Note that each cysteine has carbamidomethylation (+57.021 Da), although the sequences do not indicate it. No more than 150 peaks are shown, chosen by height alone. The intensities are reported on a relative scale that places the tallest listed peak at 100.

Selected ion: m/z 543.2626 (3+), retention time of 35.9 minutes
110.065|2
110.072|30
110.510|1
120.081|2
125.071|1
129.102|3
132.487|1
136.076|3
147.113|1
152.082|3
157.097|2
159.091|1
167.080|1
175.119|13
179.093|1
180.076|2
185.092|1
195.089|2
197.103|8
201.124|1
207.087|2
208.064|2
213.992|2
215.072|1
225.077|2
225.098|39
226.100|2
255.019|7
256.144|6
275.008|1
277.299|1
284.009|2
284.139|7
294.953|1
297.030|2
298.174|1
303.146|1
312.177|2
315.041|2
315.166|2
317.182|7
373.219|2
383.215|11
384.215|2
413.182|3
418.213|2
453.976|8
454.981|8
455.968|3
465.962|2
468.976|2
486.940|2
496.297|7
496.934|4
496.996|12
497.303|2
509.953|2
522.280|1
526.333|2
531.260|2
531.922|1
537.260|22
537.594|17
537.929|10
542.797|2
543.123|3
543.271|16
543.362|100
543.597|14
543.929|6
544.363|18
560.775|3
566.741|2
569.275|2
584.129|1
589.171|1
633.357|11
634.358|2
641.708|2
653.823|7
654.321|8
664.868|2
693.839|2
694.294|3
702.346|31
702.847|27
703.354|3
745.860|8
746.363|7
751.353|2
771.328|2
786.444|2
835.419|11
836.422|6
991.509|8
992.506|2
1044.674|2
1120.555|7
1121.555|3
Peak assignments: y1 +R (175.119); y2 +H (312.177); y3 +A (383.215); y4 +L (496.297); y5 +H (633.357); y5²⁺ (317.182); y7 +SD (835.419); y7²⁺ (418.213); y9 +GV (991.509); y10 +E (1120.555); y10²⁺ (560.775); y11²⁺ +W (653.823); y12²⁺ +P (702.346); y13²⁺ +S (745.860); b2 +HS (225.098); b6 (694.294); b10²⁺ (566.741); y12-NH3²⁺ (693.839); b2-H2O (207.087); a2 (197.103); prec-H2O³⁺ (537.260); int(GV-CO) (129.102); int(GV) (157.097); int(SP-H2O) (167.080); int(SP) (185.092); int(PW-CO) (256.144); int(PW) (284.139); int(PWE) (413.182); int(PWEGV) (569.275); imm(H) (110.072); imm(W) (159.091); b2 13C (226.100); y3 13C (384.215); y4 13C (497.303); prec-H2O³⁺ 13C (537.594); prec-H2O³⁺ 13C2 (537.929); y5 13C (634.358); y11²⁺ 13C (654.321); y12²⁺ 13C (702.847); y12²⁺ 13C2 (703.354); y13²⁺ 13C (746.363); y7 13C (836.422); y9 13C (992.506); y10 13C (1121.555)
What it could be:
* HSPWEGVSDHLAHR: 0.99
Error: +0.5 ppm
Matched intensity: 56%
Backbone bonds with an ion: 12 of 13
Protein: Centrosomal protein kizuna (KIZ, Q2M2Z5)
Stretches of unproven order: S8-D9

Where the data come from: The sample material stems from Homo sapiens. Digestion of the proteins employed trypsin. The technique used to fragment the peptides was HCD.